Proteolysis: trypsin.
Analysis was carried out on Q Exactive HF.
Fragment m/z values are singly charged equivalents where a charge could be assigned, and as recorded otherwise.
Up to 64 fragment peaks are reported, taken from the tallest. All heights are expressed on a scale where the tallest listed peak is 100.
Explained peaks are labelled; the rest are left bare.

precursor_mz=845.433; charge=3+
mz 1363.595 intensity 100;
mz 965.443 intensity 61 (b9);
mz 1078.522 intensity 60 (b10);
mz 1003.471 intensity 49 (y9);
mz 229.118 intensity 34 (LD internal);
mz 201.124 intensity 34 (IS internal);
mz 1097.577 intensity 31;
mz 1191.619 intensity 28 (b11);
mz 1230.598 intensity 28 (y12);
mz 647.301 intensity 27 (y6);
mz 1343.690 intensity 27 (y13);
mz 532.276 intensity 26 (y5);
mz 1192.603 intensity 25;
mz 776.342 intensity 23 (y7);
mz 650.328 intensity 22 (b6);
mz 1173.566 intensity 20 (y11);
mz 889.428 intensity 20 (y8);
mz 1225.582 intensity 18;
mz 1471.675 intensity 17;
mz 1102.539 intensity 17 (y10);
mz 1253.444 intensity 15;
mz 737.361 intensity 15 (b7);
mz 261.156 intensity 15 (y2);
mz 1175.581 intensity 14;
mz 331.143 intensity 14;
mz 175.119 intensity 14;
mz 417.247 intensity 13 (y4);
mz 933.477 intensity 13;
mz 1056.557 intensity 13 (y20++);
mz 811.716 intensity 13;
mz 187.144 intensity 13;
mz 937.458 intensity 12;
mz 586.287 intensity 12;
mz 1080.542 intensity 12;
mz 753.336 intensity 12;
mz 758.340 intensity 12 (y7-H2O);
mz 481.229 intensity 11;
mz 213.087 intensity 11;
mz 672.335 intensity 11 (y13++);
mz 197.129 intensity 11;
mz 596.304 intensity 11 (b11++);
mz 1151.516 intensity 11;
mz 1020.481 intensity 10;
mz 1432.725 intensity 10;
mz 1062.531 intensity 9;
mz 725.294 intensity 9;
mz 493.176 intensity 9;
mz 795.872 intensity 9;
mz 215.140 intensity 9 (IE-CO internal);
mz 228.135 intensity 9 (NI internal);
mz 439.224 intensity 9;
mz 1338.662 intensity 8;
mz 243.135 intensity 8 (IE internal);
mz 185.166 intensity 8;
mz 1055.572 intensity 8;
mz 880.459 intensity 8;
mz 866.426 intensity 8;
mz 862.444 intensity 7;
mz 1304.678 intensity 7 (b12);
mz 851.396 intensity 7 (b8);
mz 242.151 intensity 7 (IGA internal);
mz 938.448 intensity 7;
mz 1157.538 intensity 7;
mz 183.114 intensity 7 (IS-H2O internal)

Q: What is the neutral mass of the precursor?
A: Neutral mass: 2533.277 Da; formula: (m/z − 1.00728) × 3.

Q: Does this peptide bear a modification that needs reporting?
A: Yes. The peptide carries the following: deamidation on N19.

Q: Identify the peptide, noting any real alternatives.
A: GHLDNISNNLLIGAVNIEN[+0.9840]DGVNK
Reliability: near certain, 99%

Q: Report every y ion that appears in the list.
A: y2, y4, y5, y6, y7, y8, y9, y10, y11, y12, y13 and y20.